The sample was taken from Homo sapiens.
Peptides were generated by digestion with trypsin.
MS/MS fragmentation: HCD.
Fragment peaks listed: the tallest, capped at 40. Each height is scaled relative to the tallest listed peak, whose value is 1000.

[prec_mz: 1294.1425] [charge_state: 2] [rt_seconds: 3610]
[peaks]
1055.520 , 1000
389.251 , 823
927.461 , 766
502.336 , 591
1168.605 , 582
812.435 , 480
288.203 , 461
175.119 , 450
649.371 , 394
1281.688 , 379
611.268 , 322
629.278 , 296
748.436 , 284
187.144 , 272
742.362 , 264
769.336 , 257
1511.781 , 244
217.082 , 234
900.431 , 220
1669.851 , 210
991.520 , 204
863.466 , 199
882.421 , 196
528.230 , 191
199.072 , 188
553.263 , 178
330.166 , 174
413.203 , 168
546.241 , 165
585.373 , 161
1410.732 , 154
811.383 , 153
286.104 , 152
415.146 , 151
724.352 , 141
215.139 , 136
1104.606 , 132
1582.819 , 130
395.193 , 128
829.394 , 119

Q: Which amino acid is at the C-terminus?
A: Arginine, i.e. R.

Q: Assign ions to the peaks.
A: y1+ = 175.12 | y2+ = 288.20 | y3+ = 389.25 | y4+ = 502.34 | y5+ = 649.37 | y6+ = 812.44 | y7+ = 927.46 | y8+ = 1055.52 | y9+ = 1168.61 | y10+ = 1281.69 | y11+ = 1410.73 | y12+ = 1511.78 | y13+ = 1582.82 | y14+ = 1669.85 | b2+ = 215.14 | y5-CH4SO+ = 585.37 | y6-CH4SO+ = 748.44 | y7-CH4SO+ = 863.47 | y8-CH4SO+ = 991.52 | y9-CH4SO+ = 1104.61 | b4-H2O+ = 413.20 | b6-H2O+ = 629.28 | b7-H2O+ = 742.36 | b8-H2O+ = 829.39 | b9-H2O+ = 900.43 | a2+ = 187.14 | internal-SE-H2O = 199.07 | internal-SE = 217.08 | internal-ISE = 330.17

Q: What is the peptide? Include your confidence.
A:
1. TISESELSASATELLQDYM[Oxidation]LTLR - 0.99

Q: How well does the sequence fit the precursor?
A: The expected m/z is 1294.1440, making the error -1.2 ppm.

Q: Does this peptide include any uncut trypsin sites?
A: None.

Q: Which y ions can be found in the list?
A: y1, y2, y3, y4, y5, y6, y7, y8, y9, y10, y11, y12, y13 and y14.